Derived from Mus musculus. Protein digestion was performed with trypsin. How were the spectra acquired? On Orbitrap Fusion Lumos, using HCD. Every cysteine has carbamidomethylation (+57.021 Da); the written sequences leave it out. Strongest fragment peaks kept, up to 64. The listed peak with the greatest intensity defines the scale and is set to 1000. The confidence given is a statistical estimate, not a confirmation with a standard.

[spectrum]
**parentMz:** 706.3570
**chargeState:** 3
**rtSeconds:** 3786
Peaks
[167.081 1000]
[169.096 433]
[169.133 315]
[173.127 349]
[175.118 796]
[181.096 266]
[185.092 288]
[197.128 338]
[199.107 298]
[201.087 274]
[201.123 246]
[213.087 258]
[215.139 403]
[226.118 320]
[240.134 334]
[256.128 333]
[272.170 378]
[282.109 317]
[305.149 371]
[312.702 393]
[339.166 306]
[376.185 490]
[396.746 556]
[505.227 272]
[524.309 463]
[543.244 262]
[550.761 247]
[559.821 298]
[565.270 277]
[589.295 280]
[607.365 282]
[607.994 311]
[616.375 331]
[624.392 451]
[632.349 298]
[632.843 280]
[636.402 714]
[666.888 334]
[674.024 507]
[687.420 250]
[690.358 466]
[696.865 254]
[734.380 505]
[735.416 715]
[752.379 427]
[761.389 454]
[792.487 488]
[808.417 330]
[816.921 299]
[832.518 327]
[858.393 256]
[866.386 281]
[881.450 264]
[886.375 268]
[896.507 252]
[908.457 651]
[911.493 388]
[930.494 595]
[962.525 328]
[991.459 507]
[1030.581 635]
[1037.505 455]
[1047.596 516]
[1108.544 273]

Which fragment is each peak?
* 175.118 = y1
* 272.170 = y2
* 624.392 = y5
* 312.702 = y5^2+
* 792.487 = y7
* 396.746 = y7^2+
* 1047.596 = y10
* 524.309 = y10^2+
* 559.821 = y11^2+
* 616.375 = y12^2+
* 666.888 = y13^2+
* 735.416 = y14^2+
* 199.107 = b2
* 607.365 = y5-NH3
* 1030.581 = y10-NH3
* 181.096 = b2-H2O
* 339.166 = b4-H3PO4
* 240.134 = internal APA
* 256.128 = internal PAS

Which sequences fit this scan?
PTAS[+79.9663]PNHTLAPASPAPVRPR (0.95)

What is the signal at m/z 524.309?
Ion: y10^2+. m/z: 524.309. Corresponds to the last 10 residues (PASPAPVRPR), charge 2+.